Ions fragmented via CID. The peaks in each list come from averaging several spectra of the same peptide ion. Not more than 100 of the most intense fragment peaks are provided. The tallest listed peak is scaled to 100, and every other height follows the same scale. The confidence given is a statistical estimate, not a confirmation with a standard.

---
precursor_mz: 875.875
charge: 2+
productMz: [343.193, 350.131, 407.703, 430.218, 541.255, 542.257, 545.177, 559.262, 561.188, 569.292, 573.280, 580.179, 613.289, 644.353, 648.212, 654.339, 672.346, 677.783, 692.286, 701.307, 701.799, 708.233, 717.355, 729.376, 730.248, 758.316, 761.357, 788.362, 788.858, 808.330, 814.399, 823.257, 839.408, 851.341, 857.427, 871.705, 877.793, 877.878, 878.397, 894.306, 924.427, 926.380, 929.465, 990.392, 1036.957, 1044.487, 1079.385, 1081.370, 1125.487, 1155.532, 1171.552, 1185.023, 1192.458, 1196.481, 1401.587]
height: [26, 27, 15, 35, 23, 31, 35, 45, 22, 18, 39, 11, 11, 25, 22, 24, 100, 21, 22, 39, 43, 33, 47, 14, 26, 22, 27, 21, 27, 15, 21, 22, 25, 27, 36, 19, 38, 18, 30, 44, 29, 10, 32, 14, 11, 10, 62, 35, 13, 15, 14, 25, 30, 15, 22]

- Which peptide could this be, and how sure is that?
  TAAVSEIGQADGADDMAE - 0.99

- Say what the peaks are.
  * 343.19 = b4
* 350.13 = y3
* 430.22 = b5
* 541.26 = b6-H2O
* 559.26 = b6
* 580.18 = y5
* 644.35 = a7
* 654.34 = b7-H2O
* 672.35 = b7
* 708.23 = y7
* 729.38 = b8
* 823.26 = y8
* 839.41 = b9-H2O
* 857.43 = b9
* 894.31 = y9
* 1079.39 = y11
* 1171.55 = b13
* 1192.46 = y12
* 1401.59 = b15

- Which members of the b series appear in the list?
  b4, b5, b6, b7, b8, b9, b13 and b15.

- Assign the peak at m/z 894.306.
  The annotation at m/z 894.306 is y9, which stands for the last 9 residues (ADGADDMAE), charge 1+.

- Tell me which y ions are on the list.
  y3, y5, y7, y8, y9, y11 and y12.

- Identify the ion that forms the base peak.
  Assignment for m/z 672.346: b7, i.e. the first 7 residues (TAAVSEI), charge 1+.